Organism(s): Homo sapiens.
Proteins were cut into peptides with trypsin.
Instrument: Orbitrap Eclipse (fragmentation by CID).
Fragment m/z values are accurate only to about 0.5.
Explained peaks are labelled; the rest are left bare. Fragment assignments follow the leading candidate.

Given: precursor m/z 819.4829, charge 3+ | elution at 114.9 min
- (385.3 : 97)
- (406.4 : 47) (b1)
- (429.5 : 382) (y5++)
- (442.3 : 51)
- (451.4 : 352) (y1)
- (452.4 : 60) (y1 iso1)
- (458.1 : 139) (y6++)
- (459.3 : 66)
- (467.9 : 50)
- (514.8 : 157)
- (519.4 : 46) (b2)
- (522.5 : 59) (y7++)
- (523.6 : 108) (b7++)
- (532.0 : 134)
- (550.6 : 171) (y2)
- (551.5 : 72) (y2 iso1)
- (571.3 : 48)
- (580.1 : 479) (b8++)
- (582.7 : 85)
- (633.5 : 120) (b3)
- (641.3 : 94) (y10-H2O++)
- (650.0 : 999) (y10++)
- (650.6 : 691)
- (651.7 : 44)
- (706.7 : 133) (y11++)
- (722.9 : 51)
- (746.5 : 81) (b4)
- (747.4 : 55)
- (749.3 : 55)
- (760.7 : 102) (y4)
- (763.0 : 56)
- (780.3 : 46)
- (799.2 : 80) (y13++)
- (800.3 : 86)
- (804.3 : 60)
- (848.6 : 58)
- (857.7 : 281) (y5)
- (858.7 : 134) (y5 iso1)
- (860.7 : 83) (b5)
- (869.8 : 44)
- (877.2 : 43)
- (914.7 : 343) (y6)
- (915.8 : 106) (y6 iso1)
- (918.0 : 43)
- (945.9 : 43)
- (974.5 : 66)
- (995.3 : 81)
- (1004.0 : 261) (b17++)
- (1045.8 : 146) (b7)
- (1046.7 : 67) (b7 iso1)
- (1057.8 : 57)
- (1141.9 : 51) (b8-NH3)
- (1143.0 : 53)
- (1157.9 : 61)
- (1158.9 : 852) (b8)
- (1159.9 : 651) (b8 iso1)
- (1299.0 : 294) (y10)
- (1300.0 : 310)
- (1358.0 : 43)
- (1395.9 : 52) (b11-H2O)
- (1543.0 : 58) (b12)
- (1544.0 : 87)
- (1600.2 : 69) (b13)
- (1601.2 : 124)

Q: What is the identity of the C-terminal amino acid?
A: K, lysine.

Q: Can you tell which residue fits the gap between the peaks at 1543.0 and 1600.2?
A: The match is glycine (G): gap 57.2, residue mass 57.0.

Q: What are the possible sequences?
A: [TMTpro]-TLNINGQIPTGEGPPLVK[TMTpro]
Confidence: 0.99

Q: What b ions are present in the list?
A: b1, b2, b3, b4, b5, b7, b8, b12, b13 and b17.

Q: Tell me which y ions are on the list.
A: y1, y2, y4, y5, y6, y7, y10, y11 and y13.